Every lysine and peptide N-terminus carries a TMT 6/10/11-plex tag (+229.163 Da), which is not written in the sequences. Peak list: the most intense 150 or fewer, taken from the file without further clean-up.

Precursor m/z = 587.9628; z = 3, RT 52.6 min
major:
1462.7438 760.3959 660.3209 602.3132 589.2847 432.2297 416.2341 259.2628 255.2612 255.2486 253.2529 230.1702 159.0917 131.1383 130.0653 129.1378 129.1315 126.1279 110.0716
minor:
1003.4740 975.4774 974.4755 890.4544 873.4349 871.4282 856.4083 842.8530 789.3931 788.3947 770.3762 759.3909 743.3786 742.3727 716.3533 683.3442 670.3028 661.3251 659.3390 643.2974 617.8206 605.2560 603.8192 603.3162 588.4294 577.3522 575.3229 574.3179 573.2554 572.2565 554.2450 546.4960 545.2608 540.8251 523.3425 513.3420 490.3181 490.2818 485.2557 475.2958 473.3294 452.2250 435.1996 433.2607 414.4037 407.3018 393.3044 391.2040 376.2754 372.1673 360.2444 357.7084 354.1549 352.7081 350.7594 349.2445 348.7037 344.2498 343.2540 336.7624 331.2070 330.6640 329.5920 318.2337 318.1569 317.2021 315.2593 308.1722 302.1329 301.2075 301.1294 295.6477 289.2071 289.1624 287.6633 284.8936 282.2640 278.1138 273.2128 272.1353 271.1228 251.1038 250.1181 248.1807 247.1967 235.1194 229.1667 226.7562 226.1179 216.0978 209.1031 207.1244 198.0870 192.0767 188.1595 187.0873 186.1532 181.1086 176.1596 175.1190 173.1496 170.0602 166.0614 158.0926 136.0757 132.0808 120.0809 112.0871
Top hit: ADWWTNVAHYNR (firm, 99%)
Mass error: +4.5 ppm
Explained intensity: 53%
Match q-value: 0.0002
Species: Pisum sativum
Residues the ladder does not order: A8-H9
Peak identities: 110.0716 -> immonium H, 112.0871 -> immonium R-NH3, 126.1279 -> reporter ion, 129.1315 -> reporter ion, 129.1378 -> reporter ion, 131.1383 -> reporter ion, 136.0757 -> immonium Y, 158.0926 -> y1-NH3, 159.0917 -> immonium W, 175.1190 -> y1, 181.1086 -> AH-CO internal, 198.0870 -> TN-H2O internal, 209.1031 -> AH internal, 216.0978 -> TN internal, 230.1702 -> whole tag, 250.1181 -> YN-CO internal, 272.1353 -> y2-NH3, 273.2128 -> a1, 278.1138 -> YN internal, 289.1624 -> y2, 301.1294 -> HY internal, 301.2075 -> b1, 302.1329 -> HY internal isotope, 308.1722 -> VAH internal, 330.6640 -> y5²⁺, 372.1673 -> AHY internal, 416.2341 -> b2, 435.1996 -> y3-NH3, 452.2250 -> y3, 572.2565 -> y4-NH3, 573.2554 -> y4-NH3 isotope, 574.3179 -> a3, 575.3229 -> a3 isotope, 602.3132 -> b3, 603.3162 -> b3 isotope, 643.2974 -> y5-NH3, 660.3209 -> y5, 661.3251 -> y5 isotope, 759.3909 -> y6, 760.3959 -> a4, 770.3762 -> b4-H2O, 788.3947 -> b4, 789.3931 -> b4 isotope, 856.4083 -> y7-NH3, 871.4282 -> b5-H2O, 873.4349 -> y7, 974.4755 -> y8, 975.4774 -> y8 isotope, 1003.4740 -> b6

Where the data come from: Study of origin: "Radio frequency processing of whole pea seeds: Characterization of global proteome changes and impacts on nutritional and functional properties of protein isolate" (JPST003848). The specimen is from Lathyrus oleraceus subsp. oleraceus. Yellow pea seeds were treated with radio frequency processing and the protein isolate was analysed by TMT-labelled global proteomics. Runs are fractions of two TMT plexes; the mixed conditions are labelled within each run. Protein isolate from pea seeds, TMT labelling, fractionation into 8 fractions per plex, LC-MS/MS on Q Exactive. Conditions of this sample: material: seed protein isolate. The sample was digested using trypsin. The instrument in this experiment was Q Exactive.